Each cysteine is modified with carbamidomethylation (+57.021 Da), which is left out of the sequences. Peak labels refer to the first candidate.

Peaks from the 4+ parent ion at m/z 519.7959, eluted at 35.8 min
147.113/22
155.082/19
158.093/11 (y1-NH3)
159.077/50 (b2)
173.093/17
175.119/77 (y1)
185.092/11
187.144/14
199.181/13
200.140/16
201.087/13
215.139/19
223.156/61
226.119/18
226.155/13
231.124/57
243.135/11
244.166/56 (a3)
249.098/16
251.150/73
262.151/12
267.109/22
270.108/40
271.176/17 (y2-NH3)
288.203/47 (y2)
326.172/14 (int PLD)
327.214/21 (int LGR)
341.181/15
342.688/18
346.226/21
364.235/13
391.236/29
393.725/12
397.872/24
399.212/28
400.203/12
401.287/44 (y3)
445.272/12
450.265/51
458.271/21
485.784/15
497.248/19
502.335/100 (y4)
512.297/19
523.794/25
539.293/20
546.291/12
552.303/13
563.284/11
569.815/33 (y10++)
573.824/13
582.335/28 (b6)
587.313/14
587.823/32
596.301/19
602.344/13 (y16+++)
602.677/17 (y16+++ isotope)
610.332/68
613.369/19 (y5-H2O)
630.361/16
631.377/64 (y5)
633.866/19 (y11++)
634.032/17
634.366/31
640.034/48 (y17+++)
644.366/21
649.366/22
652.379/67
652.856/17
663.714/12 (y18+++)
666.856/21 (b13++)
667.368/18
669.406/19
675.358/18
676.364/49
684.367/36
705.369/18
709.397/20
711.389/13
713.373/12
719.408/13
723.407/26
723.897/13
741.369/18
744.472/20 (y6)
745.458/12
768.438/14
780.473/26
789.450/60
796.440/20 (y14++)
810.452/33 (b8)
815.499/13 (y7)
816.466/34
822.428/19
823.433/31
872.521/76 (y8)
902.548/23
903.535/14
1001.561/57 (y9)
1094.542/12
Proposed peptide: SALGRPLDKHEGALETLLR (confidence 99%)
Modifications: none
Chemical formula: C90H154N28O28
Theoretical neutral mass: 2075.1487 Da
Precursor error: +2.8 ppm
Intensity explained: 35%
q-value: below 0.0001
From protein: Programmed cell death 6-interacting protein (Pdcd6ip, Q9WU78)
Species: Mus musculus
Neutral mass: 2075.154 Da
Order not fixed by the main ion series: G4-R5, L7-D8

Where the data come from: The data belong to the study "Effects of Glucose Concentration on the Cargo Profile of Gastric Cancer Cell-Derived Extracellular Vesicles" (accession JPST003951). The specimen is from Mus musculus. The study asks how glucose availability shapes the cargo of extracellular vesicles released by gastric cancer cells. GAN-KP mouse gastric cancer cells were cultured in normal glucose, high glucose or long-term high glucose (a model of chronic diabetes), and EVs from the conditioned media were profiled by proteomics and transcriptomics. EVs isolated from conditioned media of GAN-KP cells; proteins analysed by LC-MS/MS on a Q Exactive and searched against SwissProt Mus musculus. The sample: strain: GAN-KP gastric cancer cells; material: extracellular vesicles from conditioned medium. Digestion was done with trypsin. What were the spectra measured on? Q Exactive.